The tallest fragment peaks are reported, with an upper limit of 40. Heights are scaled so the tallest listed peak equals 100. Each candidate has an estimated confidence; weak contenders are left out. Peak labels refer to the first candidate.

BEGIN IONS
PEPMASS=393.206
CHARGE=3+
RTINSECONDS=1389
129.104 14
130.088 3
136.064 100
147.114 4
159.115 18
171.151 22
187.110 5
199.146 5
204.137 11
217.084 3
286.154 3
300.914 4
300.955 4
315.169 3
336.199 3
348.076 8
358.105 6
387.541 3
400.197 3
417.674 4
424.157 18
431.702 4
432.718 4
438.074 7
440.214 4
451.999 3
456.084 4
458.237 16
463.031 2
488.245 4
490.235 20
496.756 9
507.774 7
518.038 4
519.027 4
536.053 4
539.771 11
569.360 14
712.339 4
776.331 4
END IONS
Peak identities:
147.114  y(1)+ +K
204.137  y(2)+ +G
432.718  y(7)++
490.235  y(8)++ +D
539.771  y(9)++ +V
199.146  b(2)+ +VV
129.104  y(1)-H2O+
130.088  y(1)-NH3+
187.110  y(2)-NH3+
315.169  y(3)-H2O+
458.237  y(8)-CH4SO++
507.774  y(9)-CH4SO++
171.151  a(2)+
Proposed peptide: VVDEM[Oxidation]RVEGK (prob. 99%)
Modified residues: oxidation on M5; Elemental formula: C48H84N14O18S; Monoisotopic mass: 1176.5809 Da; Matched intensity: 34%; Cleavages seen: 5 of 9; Protein match: GNAT family N-acetyltransferase (RAK27_02420, A0AAW9K2H6); Protein positions: 57-66; Organism: Carnobacterium maltaromaticum; Neutral mass: 1176.596 Da

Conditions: Experimental condition: material: bacterial cells; medium: meat simulation medium; time: exponential growth phase. The peptides result from digestion with trypsin. The instrument was Q Exactive HF-X, and the fragmentation method was HCD.